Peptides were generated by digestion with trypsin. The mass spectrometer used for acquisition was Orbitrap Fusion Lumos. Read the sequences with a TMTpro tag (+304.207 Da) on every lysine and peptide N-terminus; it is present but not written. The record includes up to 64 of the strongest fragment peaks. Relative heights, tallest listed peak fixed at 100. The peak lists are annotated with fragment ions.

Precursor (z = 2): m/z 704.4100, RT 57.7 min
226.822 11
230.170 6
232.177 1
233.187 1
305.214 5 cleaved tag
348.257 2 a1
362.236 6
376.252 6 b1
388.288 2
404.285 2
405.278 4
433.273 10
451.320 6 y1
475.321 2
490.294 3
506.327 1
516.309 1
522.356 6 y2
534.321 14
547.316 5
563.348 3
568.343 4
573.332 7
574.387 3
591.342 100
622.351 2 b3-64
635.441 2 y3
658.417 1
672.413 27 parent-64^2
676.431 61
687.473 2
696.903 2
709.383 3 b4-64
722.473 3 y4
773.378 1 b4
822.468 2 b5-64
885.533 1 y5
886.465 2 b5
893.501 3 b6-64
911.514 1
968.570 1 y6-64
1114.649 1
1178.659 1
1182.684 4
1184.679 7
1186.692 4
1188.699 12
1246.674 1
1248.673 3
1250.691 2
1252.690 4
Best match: AM[+15.9949]YSIAK
Estimated confidence: fairly high, 90%
Modified residues: oxidation on M2
Chemical formula: C51[13C]14H108N10[15N]4O17S
Explained intensity: 20%
Bond coverage: 6 of 6
Precursor neutral mass: 1406.805 Da
Order not fixed by the main ion series: none